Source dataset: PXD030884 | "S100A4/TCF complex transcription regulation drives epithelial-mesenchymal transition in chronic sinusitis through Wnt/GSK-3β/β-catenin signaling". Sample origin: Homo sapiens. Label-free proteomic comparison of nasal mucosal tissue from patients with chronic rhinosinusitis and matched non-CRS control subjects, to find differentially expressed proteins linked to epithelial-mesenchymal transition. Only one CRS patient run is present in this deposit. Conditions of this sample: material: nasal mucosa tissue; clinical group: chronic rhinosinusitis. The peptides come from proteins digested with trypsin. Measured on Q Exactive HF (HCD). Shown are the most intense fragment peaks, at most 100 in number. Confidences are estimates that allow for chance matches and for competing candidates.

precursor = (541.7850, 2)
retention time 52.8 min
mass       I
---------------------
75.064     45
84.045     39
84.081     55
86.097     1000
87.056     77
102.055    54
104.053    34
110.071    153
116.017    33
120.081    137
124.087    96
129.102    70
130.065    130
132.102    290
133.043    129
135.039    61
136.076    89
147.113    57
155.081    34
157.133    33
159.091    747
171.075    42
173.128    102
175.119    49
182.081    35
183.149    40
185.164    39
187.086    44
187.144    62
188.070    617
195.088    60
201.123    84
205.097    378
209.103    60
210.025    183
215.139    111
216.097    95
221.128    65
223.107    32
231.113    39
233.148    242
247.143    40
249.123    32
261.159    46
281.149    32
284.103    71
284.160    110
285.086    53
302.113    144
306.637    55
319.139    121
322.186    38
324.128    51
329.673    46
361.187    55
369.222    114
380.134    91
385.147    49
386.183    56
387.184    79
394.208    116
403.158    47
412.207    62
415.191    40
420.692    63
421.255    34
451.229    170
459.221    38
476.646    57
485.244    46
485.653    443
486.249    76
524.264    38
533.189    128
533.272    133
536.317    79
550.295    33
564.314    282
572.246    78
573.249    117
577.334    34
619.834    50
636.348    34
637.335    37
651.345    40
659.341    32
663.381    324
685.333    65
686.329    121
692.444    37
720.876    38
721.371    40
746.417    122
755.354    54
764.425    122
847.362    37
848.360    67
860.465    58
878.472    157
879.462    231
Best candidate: FGQVTRFDI 25%
Precursor neutral mass: 1081.555 Da
Assignments:
- 84.045: imm Q-NH3
- 86.097: imm L/I
- 120.081: imm F
- 132.102: y_1
- 187.086: b_2-H2O
- 205.097: b_2
- 533.272: b_5
- 550.295: y_4
- 651.345: y_5
- 860.465: y_7-H2O
- 878.472: y_7